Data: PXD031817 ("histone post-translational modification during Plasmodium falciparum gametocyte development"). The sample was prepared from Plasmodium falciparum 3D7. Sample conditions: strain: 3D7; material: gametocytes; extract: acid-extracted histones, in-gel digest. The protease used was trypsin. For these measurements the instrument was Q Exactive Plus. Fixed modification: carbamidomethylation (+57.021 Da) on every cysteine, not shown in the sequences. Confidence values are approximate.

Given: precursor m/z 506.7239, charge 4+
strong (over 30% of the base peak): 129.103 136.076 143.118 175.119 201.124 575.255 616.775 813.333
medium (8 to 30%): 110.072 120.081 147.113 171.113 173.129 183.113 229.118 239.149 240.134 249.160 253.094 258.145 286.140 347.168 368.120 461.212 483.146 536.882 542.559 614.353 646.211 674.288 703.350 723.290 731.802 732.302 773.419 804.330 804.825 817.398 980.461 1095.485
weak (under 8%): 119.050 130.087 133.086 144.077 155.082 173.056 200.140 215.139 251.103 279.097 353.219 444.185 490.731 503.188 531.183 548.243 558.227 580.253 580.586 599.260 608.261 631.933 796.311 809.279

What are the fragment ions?
110.072  imm H
136.076  imm Y
143.118  internal GI-CO
171.113  internal GI
173.056  internal DG
175.119  y1
201.124  a2
229.118  b2
251.103  internal YD-CO
253.094  internal DH
258.145  a3
279.097  internal YD
286.140  b3
347.168  y3
368.120  internal DDH
444.185  y4-NH3
461.212  y4
483.146  internal DDHD
490.731  y8(2+)
531.183  internal YDDH
542.559  y13(3+)
548.243  y9(2+)
558.227  y5-NH3
575.255  y5
580.253  y14(3+)
580.586  y14(3+) M+1
599.260  y15(3+)
608.261  y10-NH3(2+)
616.775  y10(2+)
674.288  y11(2+)
703.350  y6
723.290  y12-NH3(2+)
731.802  y12(2+)
732.302  y12(2+) M+1
804.330  y13-H2O(2+)
804.825  y13-NH3(2+)
813.333  y13(2+)
817.398  y7
980.461  y8
1095.485  y9

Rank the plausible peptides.
IDGIYDDHDYNKNNGDR - 0.99